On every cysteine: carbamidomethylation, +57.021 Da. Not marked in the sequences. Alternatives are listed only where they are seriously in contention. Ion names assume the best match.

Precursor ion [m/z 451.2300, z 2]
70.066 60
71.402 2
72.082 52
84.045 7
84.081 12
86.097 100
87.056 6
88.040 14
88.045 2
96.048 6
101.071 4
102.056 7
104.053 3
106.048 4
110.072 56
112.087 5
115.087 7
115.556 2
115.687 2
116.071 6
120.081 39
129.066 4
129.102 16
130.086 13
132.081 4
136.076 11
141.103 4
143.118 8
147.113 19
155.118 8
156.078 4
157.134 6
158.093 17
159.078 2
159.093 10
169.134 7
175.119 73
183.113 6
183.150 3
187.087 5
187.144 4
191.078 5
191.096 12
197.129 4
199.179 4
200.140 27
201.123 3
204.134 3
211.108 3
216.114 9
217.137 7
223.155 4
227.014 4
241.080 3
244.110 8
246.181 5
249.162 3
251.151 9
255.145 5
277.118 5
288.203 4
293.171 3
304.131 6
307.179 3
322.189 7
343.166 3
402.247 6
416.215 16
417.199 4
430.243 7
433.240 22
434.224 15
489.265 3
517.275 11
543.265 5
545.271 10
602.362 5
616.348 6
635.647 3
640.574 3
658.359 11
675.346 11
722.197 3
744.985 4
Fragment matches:
- y1 +R, 175.119
- y4 +ASP, 430.243
- y5 +D, 545.271
- y6 +L, 658.359
- b2 +GW, 244.110
- b5 +LDA, 543.265
- y1-NH3, 158.093
- y2-NH3, 255.145
- a2, 216.114
- immonium P, 70.066
- immonium L/I, 86.097
- immonium D, 88.040
- immonium R-NH3, 112.087
- immonium W, 159.093
Sequence: GWLDASPR
Estimated confidence: very likely, 95%
Calculated mass: 900.4454 Da | Error: +0.1 ppm | Intensity explained: 37% | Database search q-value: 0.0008 | Taxon: Streptomyces rimosus | Neutral mass: 900.445 Da | Order taken from the database: G1-W2, S6-P7

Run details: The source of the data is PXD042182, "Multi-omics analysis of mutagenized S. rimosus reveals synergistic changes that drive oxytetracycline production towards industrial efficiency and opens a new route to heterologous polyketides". Species: Streptomyces rimosus subsp. rimosus. Conditions of this sample: material: cells. Enzyme used for proteolysis: trypsin. Acquisition was done on Q Exactive HF. The peak lists were processed by MaxQuant, which moves fragments of known charge to their 1+ m/z.